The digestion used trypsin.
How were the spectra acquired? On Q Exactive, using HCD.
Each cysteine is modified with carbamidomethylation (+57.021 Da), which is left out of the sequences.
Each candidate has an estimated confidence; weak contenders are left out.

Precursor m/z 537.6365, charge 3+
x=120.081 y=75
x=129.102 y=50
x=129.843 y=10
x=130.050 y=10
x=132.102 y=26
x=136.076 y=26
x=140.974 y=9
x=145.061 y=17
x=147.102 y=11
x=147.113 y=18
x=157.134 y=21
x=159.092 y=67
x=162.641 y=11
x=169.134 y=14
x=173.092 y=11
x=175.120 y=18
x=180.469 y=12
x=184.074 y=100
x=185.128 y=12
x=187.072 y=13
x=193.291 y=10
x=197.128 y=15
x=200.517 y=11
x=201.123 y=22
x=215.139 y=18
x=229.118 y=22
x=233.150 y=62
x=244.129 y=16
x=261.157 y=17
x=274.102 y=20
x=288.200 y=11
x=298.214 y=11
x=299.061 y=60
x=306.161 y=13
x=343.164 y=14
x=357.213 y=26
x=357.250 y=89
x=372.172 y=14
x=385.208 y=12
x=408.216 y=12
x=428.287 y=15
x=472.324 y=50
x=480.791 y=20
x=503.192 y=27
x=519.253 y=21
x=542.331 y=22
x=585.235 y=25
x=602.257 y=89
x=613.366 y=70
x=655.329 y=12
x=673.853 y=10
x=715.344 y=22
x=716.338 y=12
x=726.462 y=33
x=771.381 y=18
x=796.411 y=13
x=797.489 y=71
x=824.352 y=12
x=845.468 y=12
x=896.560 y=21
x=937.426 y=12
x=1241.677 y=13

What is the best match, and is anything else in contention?
CVENVLVAIANAPLK
Estimated confidence: 99%

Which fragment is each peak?
147.113 y1 +K, 357.250 y3 +PL, 428.287 y4 +A, 542.331 y5 +N, 613.366 y6 +A, 797.489 y8 +AI, 896.560 y9 +V, 503.192 b4, 602.257 b5 +V, 715.344 b6 +L, 129.102 y1-H2O, 585.235 b5-NH3, 796.411 b7-H2O, 343.164 int(VEN)